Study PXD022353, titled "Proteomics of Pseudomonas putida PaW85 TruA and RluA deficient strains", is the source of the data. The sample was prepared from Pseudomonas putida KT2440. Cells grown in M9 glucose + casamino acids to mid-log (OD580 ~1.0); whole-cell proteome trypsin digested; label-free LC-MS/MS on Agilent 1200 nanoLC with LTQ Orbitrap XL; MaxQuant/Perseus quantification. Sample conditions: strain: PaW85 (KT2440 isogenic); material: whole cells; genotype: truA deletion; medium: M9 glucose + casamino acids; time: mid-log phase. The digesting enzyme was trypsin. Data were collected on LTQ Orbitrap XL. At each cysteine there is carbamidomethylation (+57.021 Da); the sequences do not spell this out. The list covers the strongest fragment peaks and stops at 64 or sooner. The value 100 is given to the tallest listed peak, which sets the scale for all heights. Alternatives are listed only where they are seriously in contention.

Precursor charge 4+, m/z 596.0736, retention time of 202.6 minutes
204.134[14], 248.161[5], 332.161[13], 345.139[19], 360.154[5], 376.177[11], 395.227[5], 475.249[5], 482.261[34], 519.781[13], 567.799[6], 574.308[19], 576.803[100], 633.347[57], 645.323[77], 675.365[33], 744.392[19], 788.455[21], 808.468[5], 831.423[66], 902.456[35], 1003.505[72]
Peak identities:
| m/z | ion |
|---|---|
| 248.161 | y2 |
| 345.139 | int TEN |
| 395.227 | y3 |
| 482.261 | y4 |
| 519.781 | b9++ |
| 567.799 | b10-H2O++ |
| 576.803 | b10++ |
| 633.347 | b11++ |
| 645.323 | y5 |
| 744.392 | y6 |
| 808.468 | b7 |
| 831.423 | y7 |
| 902.456 | y8 |
| 1003.505 | y9 |
Call: KHQSLTLTENLLTASVYSFTK (99%)
Chemical formula: C107H173N27O34
Explained intensity: 81%
Bonds covered: 12 of 20
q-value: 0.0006
Protein match: Xanthine phosphoribosyltransferase (xpt, Q88CB6)
Precursor neutral mass: 2380.265 Da
Order not shown by the fragments: K1-L7, T8-E9, T20-K21